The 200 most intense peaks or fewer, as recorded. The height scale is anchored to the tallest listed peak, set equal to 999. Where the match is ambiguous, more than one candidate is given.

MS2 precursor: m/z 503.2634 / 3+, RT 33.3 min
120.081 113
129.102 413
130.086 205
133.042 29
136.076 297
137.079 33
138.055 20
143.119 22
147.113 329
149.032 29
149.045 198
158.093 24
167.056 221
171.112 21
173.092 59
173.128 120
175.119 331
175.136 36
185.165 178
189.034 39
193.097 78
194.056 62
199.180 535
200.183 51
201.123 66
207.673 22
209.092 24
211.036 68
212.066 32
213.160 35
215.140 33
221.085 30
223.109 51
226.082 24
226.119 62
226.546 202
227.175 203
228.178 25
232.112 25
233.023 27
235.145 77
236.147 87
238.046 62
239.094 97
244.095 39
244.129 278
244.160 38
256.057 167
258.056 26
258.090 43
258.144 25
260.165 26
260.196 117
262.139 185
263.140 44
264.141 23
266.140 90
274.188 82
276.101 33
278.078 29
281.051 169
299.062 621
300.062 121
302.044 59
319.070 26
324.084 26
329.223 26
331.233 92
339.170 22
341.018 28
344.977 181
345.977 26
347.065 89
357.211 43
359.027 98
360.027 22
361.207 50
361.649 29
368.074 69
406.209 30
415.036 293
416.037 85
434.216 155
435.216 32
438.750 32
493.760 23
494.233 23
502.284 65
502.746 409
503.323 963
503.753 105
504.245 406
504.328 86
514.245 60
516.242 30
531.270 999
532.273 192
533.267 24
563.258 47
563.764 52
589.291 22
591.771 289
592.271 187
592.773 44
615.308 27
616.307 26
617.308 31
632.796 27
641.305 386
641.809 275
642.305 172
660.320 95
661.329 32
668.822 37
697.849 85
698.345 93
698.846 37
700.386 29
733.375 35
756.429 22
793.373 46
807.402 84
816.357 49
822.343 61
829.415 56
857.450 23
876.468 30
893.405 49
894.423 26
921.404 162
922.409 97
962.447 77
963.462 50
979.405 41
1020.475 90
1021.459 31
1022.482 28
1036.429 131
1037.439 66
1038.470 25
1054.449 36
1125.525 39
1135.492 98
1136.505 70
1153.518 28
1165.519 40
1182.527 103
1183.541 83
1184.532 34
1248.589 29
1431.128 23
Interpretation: ILVGYNDRSEVDK
Probability: 0.99
Other candidates: none found
Intensity explained: 30%; Bond coverage: 9 of 12; Observed mass: 1506.768 Da
Assignments: a2+ at 199.180, y1-H2O+ at 129.102, y11++ at 641.305, y1+ at 147.113, imm(Y) at 136.076, y10++ at 591.771, y2-H2O+ at 244.129, y11++ iso1 at 641.809, y1-NH3+ at 130.086, b2+ at 227.175, y10++ iso1 at 592.271, y2+ at 262.139, y11++ iso2 at 642.305, y10+ at 1182.527, y12++ iso1 at 698.345, y12++ at 697.849, y10+ iso1 at 1183.541, y8+ at 962.447, y9++ iso1 at 563.764, a2+ iso1 at 200.183, y3+ at 361.207, y9++ at 563.258, y2+ iso1 at 263.140, y10++ iso2 at 592.773, y10-NH3+ at 1165.519, y9+ at 1125.525, y12++ iso2 at 698.846, y6+ at 733.375, imm(Y) iso1 at 137.079, y11-NH3++ at 632.796, b11-NH3++ at 615.308, b2+ iso1 at 228.178

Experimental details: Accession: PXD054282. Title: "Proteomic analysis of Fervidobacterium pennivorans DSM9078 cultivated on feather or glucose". Sample source (organism): Fervidobacterium pennivorans DSM 9078. Sample details: strain: DSM 9078; genome: CP003260. Enzymatic digestion was performed using trypsin. Spectrometer: Orbitrap Exploris 480.